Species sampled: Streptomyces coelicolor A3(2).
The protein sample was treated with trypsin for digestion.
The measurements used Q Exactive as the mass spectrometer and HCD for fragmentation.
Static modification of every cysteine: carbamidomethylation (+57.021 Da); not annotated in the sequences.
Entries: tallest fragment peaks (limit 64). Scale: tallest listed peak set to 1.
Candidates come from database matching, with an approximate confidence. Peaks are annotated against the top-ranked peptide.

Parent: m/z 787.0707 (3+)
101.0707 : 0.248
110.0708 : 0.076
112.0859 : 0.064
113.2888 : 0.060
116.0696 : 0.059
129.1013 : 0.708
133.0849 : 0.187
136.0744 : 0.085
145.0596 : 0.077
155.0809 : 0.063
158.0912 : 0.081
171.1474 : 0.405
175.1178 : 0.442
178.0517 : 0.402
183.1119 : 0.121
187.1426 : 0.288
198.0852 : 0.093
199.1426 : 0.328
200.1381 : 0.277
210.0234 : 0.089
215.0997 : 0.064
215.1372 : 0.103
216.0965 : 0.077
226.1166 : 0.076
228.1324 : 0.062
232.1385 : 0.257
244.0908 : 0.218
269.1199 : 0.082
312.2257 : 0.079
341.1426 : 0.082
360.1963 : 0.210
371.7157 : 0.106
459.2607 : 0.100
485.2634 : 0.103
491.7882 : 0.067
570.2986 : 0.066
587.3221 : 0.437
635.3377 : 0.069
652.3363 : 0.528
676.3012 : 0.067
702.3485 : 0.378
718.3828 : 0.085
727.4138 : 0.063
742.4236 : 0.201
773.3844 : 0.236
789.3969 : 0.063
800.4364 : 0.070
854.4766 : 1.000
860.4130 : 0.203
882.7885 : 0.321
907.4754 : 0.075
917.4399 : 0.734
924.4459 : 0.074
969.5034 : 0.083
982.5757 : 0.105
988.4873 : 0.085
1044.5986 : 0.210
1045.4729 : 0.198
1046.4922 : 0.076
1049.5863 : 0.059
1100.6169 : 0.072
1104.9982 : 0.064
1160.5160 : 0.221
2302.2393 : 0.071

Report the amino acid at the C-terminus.
The residue is arginine (R).

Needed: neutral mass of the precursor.
The calculation (m/z − 1.00728) × 3 returns 2358.190 Da.

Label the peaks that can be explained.
175.1178 y1 | 232.1385 y2 | 360.1963 y3 | 459.2607 y4 | 587.3221 y5 | 702.3485 y6 | 773.3844 y7 | 860.4130 y8 | 917.4399 y9 | 1160.5160 y12 | 199.1426 b2 | 312.2257 b3 | 1100.6169 b10 | 158.0912 y1-17 | 570.2986 y5-17 | 485.2634 b9-18(2+) | 171.1474 a2 | 198.0852 int(AGS-18) | 216.0965 int(AGS) | 244.0908 int(DGA) | 101.0707 imm Q | 112.0859 imm R-17

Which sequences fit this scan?
VVITKDETTIVDGAGSADQVQGR [99%]

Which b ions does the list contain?
b2, b3 and b10.

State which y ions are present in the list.
y1, y2, y3, y4, y5, y6, y7, y8, y9 and y12.

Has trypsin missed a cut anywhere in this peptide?
1 in total, after K5.

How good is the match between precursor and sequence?
Expected m/z 787.0748; deviation -5.3 ppm.